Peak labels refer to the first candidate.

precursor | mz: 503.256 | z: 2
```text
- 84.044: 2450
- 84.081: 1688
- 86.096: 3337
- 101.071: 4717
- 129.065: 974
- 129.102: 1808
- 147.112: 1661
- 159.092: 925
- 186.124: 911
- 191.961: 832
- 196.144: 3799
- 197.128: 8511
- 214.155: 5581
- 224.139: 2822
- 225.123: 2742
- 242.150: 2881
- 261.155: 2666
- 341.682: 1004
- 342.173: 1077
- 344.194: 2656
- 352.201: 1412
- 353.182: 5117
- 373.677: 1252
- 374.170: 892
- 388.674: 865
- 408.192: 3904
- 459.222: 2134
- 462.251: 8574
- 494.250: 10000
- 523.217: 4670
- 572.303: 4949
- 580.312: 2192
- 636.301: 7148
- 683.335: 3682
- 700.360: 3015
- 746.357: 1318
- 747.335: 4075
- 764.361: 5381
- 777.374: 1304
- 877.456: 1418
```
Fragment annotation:
147.112	y1
261.155	y3
408.192	y4
523.217	y5
636.301	y6
764.361	y7
242.150	b2
129.102	y1-H2O
186.124	y2-H2O
344.194	y4-CH4SO
459.222	y5-CH4SO
572.303	y6-CH4SO
700.360	y7-CH4SO
746.357	y7-H2O
747.335	y7-NH3
373.677	y7-H2O++
374.170	y7-NH3++
224.139	b2-H2O
225.123	b2-NH3
352.201	b3-H2O
353.182	b3-NH3
580.312	b5-H2O
101.071	a1
214.155	a2
494.250	parent-H2O++
84.044	immonium Q-NH3
84.081	immonium K-NH3
86.096	immonium L/I
Possible sequences:
* QLQLDM[Oxidation]GGK (confidence 0.99)
Formula: C41H72N12O15S
Theoretical neutral mass: 1004.4961 Da
Explained intensity: 74%
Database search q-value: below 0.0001
Neutral mass: 1004.497 Da
Residues the ladder does not order: Q1-L2

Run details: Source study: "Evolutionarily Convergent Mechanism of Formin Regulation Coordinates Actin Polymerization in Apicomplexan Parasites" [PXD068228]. The sample was prepared from Toxoplasma gondii ME49. The sample: strain: ME49; extract: in-gel tryptic digest. Enzyme: trypsin. The measurements were made on Orbitrap Eclipse.